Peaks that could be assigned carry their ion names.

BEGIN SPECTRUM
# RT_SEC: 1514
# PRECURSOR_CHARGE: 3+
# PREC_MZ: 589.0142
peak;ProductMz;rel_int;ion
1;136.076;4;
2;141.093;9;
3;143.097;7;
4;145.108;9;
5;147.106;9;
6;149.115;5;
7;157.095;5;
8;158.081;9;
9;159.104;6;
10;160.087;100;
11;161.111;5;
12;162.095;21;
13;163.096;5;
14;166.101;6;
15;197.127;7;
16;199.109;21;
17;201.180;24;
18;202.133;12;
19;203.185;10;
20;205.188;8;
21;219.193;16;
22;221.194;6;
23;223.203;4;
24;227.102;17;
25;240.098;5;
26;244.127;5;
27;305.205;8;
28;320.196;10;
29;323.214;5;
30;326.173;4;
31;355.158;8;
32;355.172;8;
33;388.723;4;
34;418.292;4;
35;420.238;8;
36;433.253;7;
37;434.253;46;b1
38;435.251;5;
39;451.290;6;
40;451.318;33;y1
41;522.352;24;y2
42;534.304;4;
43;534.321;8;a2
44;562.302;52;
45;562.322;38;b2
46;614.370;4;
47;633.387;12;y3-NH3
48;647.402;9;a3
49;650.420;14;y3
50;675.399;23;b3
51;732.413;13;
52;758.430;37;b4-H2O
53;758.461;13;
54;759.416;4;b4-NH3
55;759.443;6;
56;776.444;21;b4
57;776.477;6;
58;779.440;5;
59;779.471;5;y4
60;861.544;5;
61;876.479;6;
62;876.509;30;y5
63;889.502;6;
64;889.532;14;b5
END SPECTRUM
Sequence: [+304.2054]-EQITLPEQAK[+304.2054]
Chance of being right: 99%
PTMs: an iTRAQ 8-plex tag on the N-terminus and an iTRAQ 8-plex tag on K10
Share of listed intensity explained: 38%
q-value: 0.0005
Source protein: UBX domain-containing protein 7 (Ubxn7, Q6P5G6)
Protein's organism: Mus musculus
Precursor neutral mass: 1764.021 Da
Order not fixed by the main ion series: none

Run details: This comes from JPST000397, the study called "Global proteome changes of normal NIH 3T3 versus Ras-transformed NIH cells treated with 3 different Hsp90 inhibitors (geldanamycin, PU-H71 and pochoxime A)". The sample was sourced from Mus musculus. The sample: material: cultured fibroblast cells; time: 24 h treatment; medium: DMEM with 10% fetal bovine serum; mixed in run: normal NIH-3T3 and Ras-transformed NIH-3T3 cells treated with vehicle (DMSO), geldanamycin, PU-H71 or pochoxime A. The protein sample was treated with trypsin for digestion. Spectra were acquired on TripleTOF 5600.